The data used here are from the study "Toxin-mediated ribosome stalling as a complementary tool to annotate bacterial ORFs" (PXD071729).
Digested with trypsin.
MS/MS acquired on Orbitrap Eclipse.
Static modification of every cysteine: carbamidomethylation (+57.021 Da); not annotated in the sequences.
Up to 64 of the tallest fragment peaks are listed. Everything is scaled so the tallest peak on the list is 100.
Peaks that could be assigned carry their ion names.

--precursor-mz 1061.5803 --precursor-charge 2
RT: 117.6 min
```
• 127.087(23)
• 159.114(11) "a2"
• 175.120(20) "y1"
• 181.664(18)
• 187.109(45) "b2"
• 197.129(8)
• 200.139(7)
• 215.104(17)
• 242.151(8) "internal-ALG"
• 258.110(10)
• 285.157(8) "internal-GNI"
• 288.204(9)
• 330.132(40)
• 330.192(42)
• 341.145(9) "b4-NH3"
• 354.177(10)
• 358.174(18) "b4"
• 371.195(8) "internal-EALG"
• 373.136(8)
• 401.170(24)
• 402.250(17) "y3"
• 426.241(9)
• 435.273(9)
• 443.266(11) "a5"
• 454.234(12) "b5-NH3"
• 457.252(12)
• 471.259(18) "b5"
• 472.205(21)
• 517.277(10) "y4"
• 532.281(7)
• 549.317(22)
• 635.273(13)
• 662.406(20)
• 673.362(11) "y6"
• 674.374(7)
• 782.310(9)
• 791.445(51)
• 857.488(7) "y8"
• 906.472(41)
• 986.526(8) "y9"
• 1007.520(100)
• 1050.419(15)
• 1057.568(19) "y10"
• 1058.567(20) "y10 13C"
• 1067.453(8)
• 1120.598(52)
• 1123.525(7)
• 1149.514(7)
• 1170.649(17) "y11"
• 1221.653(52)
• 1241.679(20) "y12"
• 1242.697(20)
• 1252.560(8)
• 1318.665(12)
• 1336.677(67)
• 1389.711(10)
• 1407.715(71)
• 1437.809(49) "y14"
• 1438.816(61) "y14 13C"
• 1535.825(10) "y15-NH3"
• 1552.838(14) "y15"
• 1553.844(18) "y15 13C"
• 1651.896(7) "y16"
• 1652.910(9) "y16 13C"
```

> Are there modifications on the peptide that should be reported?
No, nothing to report.

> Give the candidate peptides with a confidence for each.
* SVGNIVDPVALAEALGVDQVR: confident, 99%

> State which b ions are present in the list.
b2, b4 and b5.

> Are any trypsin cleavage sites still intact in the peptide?
It has none.